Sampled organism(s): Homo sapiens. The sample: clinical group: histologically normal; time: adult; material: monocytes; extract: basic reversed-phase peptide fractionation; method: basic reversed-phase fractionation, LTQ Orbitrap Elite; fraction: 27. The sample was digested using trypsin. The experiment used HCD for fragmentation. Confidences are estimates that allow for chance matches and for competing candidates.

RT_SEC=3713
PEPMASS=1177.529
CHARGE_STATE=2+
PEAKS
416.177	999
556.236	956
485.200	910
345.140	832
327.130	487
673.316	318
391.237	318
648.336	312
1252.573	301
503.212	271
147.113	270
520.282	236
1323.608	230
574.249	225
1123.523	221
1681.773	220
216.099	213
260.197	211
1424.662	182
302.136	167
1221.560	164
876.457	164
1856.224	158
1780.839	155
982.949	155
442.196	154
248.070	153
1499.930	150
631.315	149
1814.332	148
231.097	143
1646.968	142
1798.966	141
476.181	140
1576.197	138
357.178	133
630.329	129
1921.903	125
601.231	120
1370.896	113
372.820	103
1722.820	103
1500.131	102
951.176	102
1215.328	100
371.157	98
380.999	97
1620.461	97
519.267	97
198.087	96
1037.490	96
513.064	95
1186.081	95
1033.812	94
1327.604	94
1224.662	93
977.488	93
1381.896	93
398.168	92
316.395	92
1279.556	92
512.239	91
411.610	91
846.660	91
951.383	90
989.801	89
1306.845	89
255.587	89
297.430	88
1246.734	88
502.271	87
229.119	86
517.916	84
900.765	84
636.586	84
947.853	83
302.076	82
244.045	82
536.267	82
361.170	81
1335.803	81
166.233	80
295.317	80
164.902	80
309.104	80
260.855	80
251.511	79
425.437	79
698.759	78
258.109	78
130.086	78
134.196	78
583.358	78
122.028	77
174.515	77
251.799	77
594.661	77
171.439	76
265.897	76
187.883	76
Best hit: [Carbamyl]-ATEASAVEQTAESC[Carbamidomethyl]EVQEMLK
Match probability: 99%
Elemental formula: C94H156N26O40S2
Calculated mass: 2353.0414 Da
Matched intensity: 60%
Taxon: Homo sapiens
Measured neutral mass: 2353.043 Da
Order taken from the database: A1-T2, E8-Q9, S13-C14, E15-V16
Fragment annotation: 130.09 (y1-NH3), 147.11 (y1), 198.09 (b2-H2O), 216.10 (b2), 229.12 (int. VE), 231.10 (int. TE), 248.07 (int. SC[Carbamidomethyl]), 258.11 (int. EQ), 260.20 (y2), 302.14 (int. TEA), 327.13 (b3-H2O), 345.14 (b3), 357.18 (int. VEQ), 391.24 (y3), 398.17 (b4-H2O), 416.18 (b4), 476.18 (int. SC[Carbamidomethyl]EV), 485.20 (b5-H2O), 502.27 (y4-H2O), 503.21 (b5), 520.28 (y4), 556.24 (b6-H2O), 574.25 (b6), 630.33 (y5-H2O), 631.32 (y5-NH3), 648.34 (y5), 673.32 (b7), 876.46 (y7), 1123.52 (y9), 1252.57 (y10), 1323.61 (y11), 1424.66 (y12), 1681.77 (y14), 1780.84 (y15)